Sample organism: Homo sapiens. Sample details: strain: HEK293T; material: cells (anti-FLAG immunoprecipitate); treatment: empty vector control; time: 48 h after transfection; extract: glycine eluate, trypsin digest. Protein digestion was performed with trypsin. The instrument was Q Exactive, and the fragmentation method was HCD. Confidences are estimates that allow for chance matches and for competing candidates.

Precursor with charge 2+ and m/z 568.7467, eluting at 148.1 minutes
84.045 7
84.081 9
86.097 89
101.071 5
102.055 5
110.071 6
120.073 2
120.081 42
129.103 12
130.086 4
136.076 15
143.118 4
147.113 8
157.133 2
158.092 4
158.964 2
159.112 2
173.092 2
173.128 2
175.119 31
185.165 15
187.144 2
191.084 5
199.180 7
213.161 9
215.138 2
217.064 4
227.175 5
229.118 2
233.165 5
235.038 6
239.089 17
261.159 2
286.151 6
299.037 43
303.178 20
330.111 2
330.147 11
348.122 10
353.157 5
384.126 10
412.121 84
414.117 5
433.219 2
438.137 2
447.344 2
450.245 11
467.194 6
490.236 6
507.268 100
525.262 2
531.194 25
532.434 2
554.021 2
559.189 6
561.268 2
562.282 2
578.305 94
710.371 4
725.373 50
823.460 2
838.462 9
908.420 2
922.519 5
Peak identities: 175.119 [y1 +R]; 303.178 [y2 +Q]; 450.245 [y3 +F]; 507.268 [y4 +G]; 578.305 [y5 +A]; 725.373 [y6 +F]; 838.462 [y7 +L]; 299.037 [b2 +M(ox)C(triox)]; 412.121 [b3 +L]; 559.189 [b4 +F]; 158.092 [y1-17]; 286.151 [y2-17]; 433.219 [y3-17]; 490.236 [y4-17]; 235.038 [b2-64]; 348.122 [b3-64]; 384.126 [a3]; 531.194 [a4]; 233.165 [int. LF-28]; 261.159 [int. LF]; 84.045 [immonium Q-17]; 86.097 [immonium L/I]; 101.071 [immonium Q]; 120.081 [immonium F]
Best candidate: M(ox)C(triox)LFAGFQR
Match probability: 0.90
Modified residues: oxidation on M1 and trioxidation on C2; Elemental formula: C48H73N13O15S2; Precursor error: -0.2 ppm; Matched intensity: 77%; Backbone bonds with an ion: 7 of 8; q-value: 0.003; Protein: Heterogeneous nuclear ribonucleoprotein U (HNRNPU, Q00839); Position in protein: 593-601; Protein's organism: Homo sapiens; Precursor neutral mass: 1135.479 Da